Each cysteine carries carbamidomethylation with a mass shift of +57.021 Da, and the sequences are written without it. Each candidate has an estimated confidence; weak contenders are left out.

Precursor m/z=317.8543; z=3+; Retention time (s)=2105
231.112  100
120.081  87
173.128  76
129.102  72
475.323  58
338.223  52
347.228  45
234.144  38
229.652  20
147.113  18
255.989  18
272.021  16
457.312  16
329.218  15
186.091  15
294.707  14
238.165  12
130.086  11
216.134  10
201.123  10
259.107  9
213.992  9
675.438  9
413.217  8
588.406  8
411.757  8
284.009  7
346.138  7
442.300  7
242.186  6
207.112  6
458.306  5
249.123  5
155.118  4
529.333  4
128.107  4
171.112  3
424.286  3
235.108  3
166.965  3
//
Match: EFSIKLSK (99%)
Organism: Homo sapiens; Residues the ladder does not order: none
Explained peaks:
| m/z | ion |
|---|---|
| 120.081 | F immonium |
| 129.102 | y1-H2O |
| 130.086 | y1-NH3 |
| 147.113 | y1 |
| 173.128 | int. SI-CO |
| 201.123 | int. SI |
| 207.112 | int. FS-CO |
| 216.134 | y2-H2O |
| 229.652 | y4-NH3++ |
| 234.144 | y2 |
| 235.108 | int. FS |
| 238.165 | y4++ |
| 242.186 | int. IK |
| 249.123 | a2 |
| 259.107 | b2-H2O |
| 294.707 | y5++ |
| 329.218 | y3-H2O |
| 338.223 | y6++ |
| 346.138 | b3-H2O |
| 347.228 | y3 |
| 411.757 | y7++ |
| 442.300 | int. SIKL |
| 457.312 | y4-H2O |
| 475.323 | y4 |
| 588.406 | y5 |
| 675.438 | y6 |

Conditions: Organism: Homo sapiens. Digested with trypsin. Precursors were fragmented using HCD.